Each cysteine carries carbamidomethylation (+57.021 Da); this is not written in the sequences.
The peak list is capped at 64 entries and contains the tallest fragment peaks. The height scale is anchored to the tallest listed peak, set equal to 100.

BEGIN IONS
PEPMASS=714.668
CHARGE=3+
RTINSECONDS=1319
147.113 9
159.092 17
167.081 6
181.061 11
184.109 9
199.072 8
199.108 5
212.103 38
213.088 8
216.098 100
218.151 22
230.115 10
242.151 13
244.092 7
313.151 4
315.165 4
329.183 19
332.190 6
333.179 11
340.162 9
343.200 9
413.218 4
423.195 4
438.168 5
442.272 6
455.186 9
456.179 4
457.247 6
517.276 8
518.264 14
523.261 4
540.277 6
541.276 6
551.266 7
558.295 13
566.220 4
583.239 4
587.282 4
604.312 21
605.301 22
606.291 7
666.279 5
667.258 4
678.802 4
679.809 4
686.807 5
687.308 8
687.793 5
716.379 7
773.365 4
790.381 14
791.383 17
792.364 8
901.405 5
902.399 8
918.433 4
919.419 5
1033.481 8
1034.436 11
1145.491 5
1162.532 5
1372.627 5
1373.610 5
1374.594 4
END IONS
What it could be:
  SQIQTPNPNQDQWSGQN(+0.98)AK (45%)
  SQIQTPNPNQDQWSGQNAK picked at isotope +1 (15%)
  SQIQTPNPN(+0.98)QDQWSGQNAK (15%)
  SQIQTPNPNQ(+0.98)DQWSGQNAK (10%)
Protein: Semenogelin-2 (SEMG2, Q02383)
Residues: 506-524
Peak identities (first sequence): 147.113 y1+; 159.092 imm W; 184.109 int PN-CO; 199.072 b2-NH3+; 199.108 int TP; 212.103 int PN; 216.098 b2+; 218.151 y2+; 230.115 int QT; 242.151 int QI; 313.151 int TPN; 315.165 y3-H2O+; 329.183 b3+; 333.179 y3+; 340.162 int PNQ; 343.200 int IQT; 457.247 b4+; 518.264 y5+; 540.277 b5-H2O+; 558.295 b5+; 587.282 y6-H2O+; 605.301 y6+; 678.802 y12-NH3++; 687.308 y12++; 773.365 y7-H2O+; 791.383 y7+; 901.405 y8-H2O+; 902.399 y8-NH3+; 919.419 y8+; 1034.436 y9+; 1145.491 y10-NH3+; 1162.532 y10+; 1373.610 y12+

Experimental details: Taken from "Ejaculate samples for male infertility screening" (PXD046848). The sample was sourced from Homo sapiens. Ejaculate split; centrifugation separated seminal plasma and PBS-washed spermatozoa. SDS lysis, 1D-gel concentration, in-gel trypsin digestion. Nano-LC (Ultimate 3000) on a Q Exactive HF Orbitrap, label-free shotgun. Recorded for this sample: material: whole ejaculate; clinical group: healthy normozoospermic fertile. The digesting enzyme was trypsin. The spectra were recorded on Q Exactive HF.